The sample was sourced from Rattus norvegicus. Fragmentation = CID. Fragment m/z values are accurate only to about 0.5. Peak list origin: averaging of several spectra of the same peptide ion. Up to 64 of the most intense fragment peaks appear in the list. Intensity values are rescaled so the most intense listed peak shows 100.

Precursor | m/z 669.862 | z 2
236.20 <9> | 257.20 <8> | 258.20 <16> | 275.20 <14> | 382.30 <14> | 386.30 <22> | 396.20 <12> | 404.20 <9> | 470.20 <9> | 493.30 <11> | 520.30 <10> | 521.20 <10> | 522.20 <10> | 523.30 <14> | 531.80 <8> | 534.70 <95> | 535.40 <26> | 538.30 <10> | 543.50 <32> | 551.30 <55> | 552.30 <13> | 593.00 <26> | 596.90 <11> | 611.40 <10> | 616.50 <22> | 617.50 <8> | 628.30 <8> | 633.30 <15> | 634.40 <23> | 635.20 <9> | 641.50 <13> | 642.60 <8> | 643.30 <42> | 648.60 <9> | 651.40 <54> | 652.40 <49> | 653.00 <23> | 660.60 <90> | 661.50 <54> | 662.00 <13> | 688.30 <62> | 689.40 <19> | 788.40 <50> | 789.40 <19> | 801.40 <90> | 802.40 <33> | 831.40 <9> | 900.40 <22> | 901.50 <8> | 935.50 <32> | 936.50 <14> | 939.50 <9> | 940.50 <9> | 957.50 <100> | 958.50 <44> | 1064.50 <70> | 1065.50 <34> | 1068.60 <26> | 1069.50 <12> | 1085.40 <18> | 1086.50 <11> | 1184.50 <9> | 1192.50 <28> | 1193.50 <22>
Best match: GPVQGVIHFEQK
Match confidence: 0.99
Modified residues: none; Elemental formula: C61H95N17O17; Theoretical neutral mass: 1337.7092 Da; Share of listed intensity explained: 68%; Bond coverage: 11 of 11; Protein match: Superoxide dismutase [Cu-Zn] (Sod1, P07632); Position in protein: 13-24; Residues the ladder does not order: none
Annotation:
236.20 <9> [b3-H2O] | 257.20 <8> [y2-H2O] | 258.20 <16> [unassigned] | 275.20 <14> [y2] | 382.30 <14> [b4] | 386.30 <22> [unassigned] | 396.20 <12> [unassigned] | 404.20 <9> [y3] | 470.20 <9> [unassigned] | 493.30 <11> [unassigned] | 520.30 <10> [b6-H2O] | 521.20 <10> [b6-NH3] | 522.20 <10> [unassigned] | 523.30 <14> [unassigned] | 531.80 <8> [unassigned] | 534.70 <95> [unassigned] | 535.40 <26> [unassigned] | 538.30 <10> [b6] | 543.50 <32> [y9++] | 551.30 <55> [y4] | 552.30 <13> [y4 iso1] | 593.00 <26> [y10++] | 596.90 <11> [b11++] | 611.40 <10> [unassigned] | 616.50 <22> [unassigned] | 617.50 <8> [unassigned] | 628.30 <8> [unassigned] | 633.30 <15> [b7-H2O] | 634.40 <23> [b7-NH3] | 635.20 <9> [unassigned] | 641.50 <13> [y11++] | 642.60 <8> [unassigned] | 643.30 <42> [unassigned] | 648.60 <9> [unassigned] | 651.40 <54> [b7] | 652.40 <49> [unassigned] | 653.00 <23> [unassigned] | 660.60 <90> [parent-H2O++] | 661.50 <54> [unassigned] | 662.00 <13> [unassigned] | 688.30 <62> [y5] | 689.40 <19> [y5 iso1] | 788.40 <50> [b8] | 789.40 <19> [b8 iso1] | 801.40 <90> [y6] | 802.40 <33> [y6 iso1] | 831.40 <9> [unassigned] | 900.40 <22> [y7] | 901.50 <8> [y7 iso1] | 935.50 <32> [b9] | 936.50 <14> [b9 iso1] | 939.50 <9> [y8-H2O] | 940.50 <9> [unassigned] | 957.50 <100> [y8] | 958.50 <44> [y8 iso1] | 1064.50 <70> [b10] | 1065.50 <34> [b10 iso1] | 1068.60 <26> [unassigned] | 1069.50 <12> [unassigned] | 1085.40 <18> [y9] | 1086.50 <11> [y9 iso1] | 1184.50 <9> [y10] | 1192.50 <28> [b11] | 1193.50 <22> [b11 iso1]